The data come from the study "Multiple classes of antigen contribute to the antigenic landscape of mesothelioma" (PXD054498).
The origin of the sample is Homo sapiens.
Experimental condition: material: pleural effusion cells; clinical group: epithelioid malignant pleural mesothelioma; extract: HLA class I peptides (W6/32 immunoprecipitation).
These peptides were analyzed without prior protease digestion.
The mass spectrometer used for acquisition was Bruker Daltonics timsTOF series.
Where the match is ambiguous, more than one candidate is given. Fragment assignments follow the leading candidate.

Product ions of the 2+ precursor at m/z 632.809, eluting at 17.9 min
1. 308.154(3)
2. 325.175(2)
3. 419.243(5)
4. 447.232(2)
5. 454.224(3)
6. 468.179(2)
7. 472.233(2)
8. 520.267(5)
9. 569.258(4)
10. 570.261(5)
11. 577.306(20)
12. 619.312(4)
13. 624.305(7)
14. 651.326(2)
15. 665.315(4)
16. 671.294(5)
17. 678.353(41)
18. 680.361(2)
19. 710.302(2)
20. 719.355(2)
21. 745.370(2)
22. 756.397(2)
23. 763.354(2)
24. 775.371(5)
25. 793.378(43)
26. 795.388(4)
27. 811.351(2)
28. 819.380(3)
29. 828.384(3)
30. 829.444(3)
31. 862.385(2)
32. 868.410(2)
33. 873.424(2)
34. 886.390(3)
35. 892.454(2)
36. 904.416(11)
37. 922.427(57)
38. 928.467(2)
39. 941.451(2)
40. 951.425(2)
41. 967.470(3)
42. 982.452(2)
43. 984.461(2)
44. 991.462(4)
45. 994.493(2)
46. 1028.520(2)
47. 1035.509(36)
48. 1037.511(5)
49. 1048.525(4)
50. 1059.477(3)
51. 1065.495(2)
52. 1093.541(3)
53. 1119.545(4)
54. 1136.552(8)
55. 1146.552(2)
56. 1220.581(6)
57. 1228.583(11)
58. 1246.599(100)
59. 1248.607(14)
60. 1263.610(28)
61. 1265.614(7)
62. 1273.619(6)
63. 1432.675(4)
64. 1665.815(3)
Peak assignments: y3 +IMR = 419.24, y5 +GT = 577.31, y6 +T = 678.35, y7 +D = 793.38, y8 +E = 922.43, y9 +I = 1035.51, y10 +T = 1136.55, b4 = 472.23, y7-H2O = 775.37, y8-H2O = 904.42, y10-NH3 = 1119.55, b4-H2O = 454.22, b5-H2O = 569.26, b6-NH3 = 671.29, b8-H2O = 828.38, b9-H2O = 941.45, precursor-NH3++ = 624.31
Proposed sequence: QTIEDTGTIMR
How sure: 99%
Other contenders: none in contention
Mods: none; Molecular formula: C51H89N15O20S; Monoisotopic mass: 1263.6129 Da; Intensity explained: 48%; Cleavages seen: 7 of 10; Protein match: Coiled-coil domain-containing protein 22 (CCDC22, O60826); Position in protein: 572-582; Species: Homo sapiens; Observed mass: 1263.603 Da; Order not shown by the fragments: G7-T8, I9-R11